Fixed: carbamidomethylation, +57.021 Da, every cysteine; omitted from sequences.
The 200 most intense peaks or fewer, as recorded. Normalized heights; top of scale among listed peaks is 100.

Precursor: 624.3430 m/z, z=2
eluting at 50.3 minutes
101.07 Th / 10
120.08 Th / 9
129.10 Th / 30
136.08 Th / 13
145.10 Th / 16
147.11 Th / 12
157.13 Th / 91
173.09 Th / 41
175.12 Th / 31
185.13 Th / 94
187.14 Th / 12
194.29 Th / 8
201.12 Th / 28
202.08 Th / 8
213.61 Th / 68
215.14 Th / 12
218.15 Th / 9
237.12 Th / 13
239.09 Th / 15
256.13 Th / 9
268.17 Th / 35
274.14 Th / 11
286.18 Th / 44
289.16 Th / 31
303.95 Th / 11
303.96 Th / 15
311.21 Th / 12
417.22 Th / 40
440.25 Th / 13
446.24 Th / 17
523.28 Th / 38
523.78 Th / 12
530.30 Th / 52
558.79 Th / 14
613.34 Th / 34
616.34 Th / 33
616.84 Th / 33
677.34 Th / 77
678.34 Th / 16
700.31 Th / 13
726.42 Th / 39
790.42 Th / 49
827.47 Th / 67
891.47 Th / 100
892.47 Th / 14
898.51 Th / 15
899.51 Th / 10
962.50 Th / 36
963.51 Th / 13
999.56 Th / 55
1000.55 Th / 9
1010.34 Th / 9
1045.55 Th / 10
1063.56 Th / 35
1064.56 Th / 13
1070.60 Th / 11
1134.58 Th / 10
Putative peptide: IATATLM[+15.9949]LQNR
Posterior probability: 99%
Mods: oxidation on M7
Formula: C52H94N16O17S
Calculated mass: 1246.6704 Da
Precursor error: +0.9 ppm
Protein match: Cingulin-like protein 1 (Cgnl1, Q6AW69)
Species: Mus musculus
Residues the ladder does not order: I1-A2
Annotation: [(891.47, "y7+"), (185.13, "b2+"), (157.13, "a2+"), (677.34, "y5+"), (827.47, "y7-CH4SO+"), (999.56, "y9-CH4SO+"), (530.30, "y4+"), (790.42, "y6+"), (286.18, "b3+"), (173.09, "AT internal"), (417.22, "y3+"), (726.42, "y6-CH4SO+"), (523.28, "y9-H2O++"), (962.50, "y8+"), (268.17, "b3-H2O+"), (1063.56, "y9+"), (613.34, "y5-CH4SO+"), (289.16, "y2+"), (175.12, "y1+"), (446.24, "y7++"), (145.10, "AT-CO internal"), (678.34, "y5+ iso1"), (898.51, "y8-CH4SO+"), (892.47, "y7+ iso1"), (558.79, "y10-H2O++"), (1064.56, "y9+ iso1"), (440.25, "b5-H2O+"), (963.51, "y8+ iso1"), (523.78, "y9-H2O++ iso1"), (215.14, "TL internal"), (187.14, "TL-CO internal"), (274.14, "TAT internal"), (101.07, "Imm-Q"), (899.51, "y8-CH4SO+ iso1"), (1045.55, "y9-H2O+"), (256.13, "TAT-H2O internal")]

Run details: The sample analysed here came from Mus musculus. Recorded for this sample: strain: mHippoE-2; material: hippocampal cell line lysate; extract: RNA pulldown, streptavidin-agarose, biotin elution. Protease used: trypsin. MS instrument: Q Exactive HF.